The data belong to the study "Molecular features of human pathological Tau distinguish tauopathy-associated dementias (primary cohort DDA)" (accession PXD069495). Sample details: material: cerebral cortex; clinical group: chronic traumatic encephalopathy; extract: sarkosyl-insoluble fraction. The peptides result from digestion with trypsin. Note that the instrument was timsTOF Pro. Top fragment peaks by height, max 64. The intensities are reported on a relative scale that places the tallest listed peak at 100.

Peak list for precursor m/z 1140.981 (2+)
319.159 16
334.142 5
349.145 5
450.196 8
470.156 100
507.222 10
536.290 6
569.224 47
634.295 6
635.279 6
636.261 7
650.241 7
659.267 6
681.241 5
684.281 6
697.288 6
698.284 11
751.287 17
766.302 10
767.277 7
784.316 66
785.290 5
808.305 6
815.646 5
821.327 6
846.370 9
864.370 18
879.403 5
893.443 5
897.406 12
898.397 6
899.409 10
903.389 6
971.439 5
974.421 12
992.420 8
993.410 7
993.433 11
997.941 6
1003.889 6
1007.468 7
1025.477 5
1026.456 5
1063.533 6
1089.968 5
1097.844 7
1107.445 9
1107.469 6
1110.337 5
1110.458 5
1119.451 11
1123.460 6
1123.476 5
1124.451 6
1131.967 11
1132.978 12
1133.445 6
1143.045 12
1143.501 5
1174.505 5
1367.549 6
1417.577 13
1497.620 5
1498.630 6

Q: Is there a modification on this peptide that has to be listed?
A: Yes. To be listed: trioxidation on C19.

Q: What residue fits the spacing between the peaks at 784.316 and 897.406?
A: Observed difference: 113.090. Matching residue: leucine or isoleucine (L/I). Residue mass: 113.084.

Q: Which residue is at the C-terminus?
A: K, lysine.

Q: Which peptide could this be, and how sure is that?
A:
* TGGAYGEDLGADYNLSQVC[Trioxidation]DGK	0.90

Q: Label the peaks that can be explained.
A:
319.159 y3
470.156 y4
569.224 y5
697.288 y6
784.316 y7
897.406 y8
1174.505 y10
1417.577 y13
450.196 b5
507.222 b6
636.261 b7
751.287 b8
864.370 b9
992.420 b11
1107.469 b12
1497.620 b15
766.302 y7-H2O
767.277 y7-NH3
879.403 y8-H2O
993.433 y9-H2O
846.370 b9-H2O
903.389 b10-H2O
974.421 b11-H2O
1367.549 b14-NH3
1131.967 p-H2O++
1498.630 b15 M+1

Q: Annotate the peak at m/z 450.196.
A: m/z 450.196 is labelled b5, which refers to the first 5 residues (TGGAY), charge 1+.